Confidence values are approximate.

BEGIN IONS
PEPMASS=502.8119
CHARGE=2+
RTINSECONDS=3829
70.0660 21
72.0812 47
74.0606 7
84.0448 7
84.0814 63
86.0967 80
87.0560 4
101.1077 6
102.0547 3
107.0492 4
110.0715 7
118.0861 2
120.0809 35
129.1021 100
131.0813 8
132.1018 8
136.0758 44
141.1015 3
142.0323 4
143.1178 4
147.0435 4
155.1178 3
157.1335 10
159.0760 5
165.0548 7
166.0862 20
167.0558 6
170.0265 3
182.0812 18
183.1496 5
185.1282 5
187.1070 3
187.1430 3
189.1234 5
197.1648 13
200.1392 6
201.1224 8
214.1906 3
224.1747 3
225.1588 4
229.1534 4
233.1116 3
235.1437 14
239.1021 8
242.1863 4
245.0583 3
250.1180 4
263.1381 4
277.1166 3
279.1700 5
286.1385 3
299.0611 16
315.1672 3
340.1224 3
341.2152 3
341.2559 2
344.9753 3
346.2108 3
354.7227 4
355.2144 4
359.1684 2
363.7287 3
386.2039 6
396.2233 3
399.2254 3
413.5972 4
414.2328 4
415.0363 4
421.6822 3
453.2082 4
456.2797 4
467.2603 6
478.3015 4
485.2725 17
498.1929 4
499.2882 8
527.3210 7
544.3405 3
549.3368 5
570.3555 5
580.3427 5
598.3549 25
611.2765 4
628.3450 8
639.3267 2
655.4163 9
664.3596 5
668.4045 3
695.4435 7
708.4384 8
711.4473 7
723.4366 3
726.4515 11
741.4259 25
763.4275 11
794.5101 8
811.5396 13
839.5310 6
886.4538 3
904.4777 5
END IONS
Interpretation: KIVDAKAIF
Chance of being right: 99%
PTMs: none; Elemental formula: C48H81N11O12; Cleavages seen: 7 of 8; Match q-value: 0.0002; Protein match: Histone-binding protein RBBP7 (RBBP7, Q16576); Taxon: Homo sapiens; Precursor neutral mass: 1003.609 Da
Interpreted peaks: 166.0862: y1, 279.1700: y2, 478.3015: y4, 549.3368: y5, 664.3596: y6, 763.4275: y7, 242.1863: b2, 341.2559: b3, 456.2797: b4, 527.3210: b5, 655.4163: b6, 726.4515: b7, 363.7287: b7(2+), 839.5310: b8, 224.1747: b2-18, 225.1588: b2-17, 708.4384: b7-18, 354.7227: b7-18(2+), 355.2144: b7-17(2+), 101.1077: a1, 214.1906: a2, 811.5396: a8, 286.1385: int VDA, 315.1672: int DAK, 386.2039: int DAKA, 399.2254: int IVDA, 414.2328: int VDAK, 72.0812: Imm-V, 84.0814: Imm-K-17, 86.0967: Imm-L/I, 120.0809: Imm-F

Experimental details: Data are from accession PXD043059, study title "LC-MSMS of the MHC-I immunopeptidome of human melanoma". Sample origin: Homo sapiens. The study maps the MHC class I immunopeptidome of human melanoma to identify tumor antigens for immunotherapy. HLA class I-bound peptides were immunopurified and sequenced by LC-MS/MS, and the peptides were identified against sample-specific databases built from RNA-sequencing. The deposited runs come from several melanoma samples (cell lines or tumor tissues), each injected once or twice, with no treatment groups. Conditions of this sample: extract: MHC class I immunoprecipitated peptides. The spectra come from peptides that were not subjected to protease digestion. The data come from orbitrap.